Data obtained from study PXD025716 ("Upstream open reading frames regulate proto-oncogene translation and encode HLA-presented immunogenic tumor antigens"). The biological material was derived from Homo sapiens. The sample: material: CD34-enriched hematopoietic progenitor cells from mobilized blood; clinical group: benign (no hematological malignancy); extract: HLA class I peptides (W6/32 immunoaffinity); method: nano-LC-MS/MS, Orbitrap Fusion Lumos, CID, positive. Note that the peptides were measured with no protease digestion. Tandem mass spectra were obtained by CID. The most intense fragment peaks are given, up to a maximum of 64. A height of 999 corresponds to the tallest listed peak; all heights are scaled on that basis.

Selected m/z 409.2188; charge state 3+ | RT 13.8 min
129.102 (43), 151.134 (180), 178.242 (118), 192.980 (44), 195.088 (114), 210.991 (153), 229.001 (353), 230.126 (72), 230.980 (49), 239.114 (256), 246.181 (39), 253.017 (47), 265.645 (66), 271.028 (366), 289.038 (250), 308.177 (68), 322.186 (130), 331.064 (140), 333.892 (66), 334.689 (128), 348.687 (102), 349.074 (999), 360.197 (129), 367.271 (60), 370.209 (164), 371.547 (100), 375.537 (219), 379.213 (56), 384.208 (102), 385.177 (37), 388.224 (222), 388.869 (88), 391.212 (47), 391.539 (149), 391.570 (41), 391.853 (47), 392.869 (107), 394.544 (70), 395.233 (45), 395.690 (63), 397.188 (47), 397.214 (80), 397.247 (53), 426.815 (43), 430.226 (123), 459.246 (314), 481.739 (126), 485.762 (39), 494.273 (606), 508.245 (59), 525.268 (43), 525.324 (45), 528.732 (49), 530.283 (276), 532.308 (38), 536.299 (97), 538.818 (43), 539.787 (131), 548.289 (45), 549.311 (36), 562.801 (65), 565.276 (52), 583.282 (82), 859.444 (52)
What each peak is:
| m/z | ion |
|---|---|
| 322.186 | y2 +RF |
| 459.246 | y3 +H |
| 230.126 | y3++ |
| 530.283 | y4 +A |
| 265.645 | y4++ |
| 859.444 | y7 +SEI |
| 430.226 | y7++ |
| 494.273 | y8++ +K |
| 562.801 | y9++ +H |
| 375.537 | y9+++ |
| 239.114 | b2 +TH |
| 583.282 | b5 +KSE |
| 348.687 | b6++ +I |
| 384.208 | b7++ +A |
| 485.762 | y8-NH3++ |
| 565.276 | b5-H2O |
Sequence: THKSEIAHRF (confidence 0.99)
Mods: none; Monoisotopic mass: 1224.6364 Da; Precursor error: -1.5 ppm; Share of listed intensity explained: 32%; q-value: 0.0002; Species: Bos taurus; Neutral mass: 1224.635 Da; Order not shown by the fragments: S4-E5, R9-F10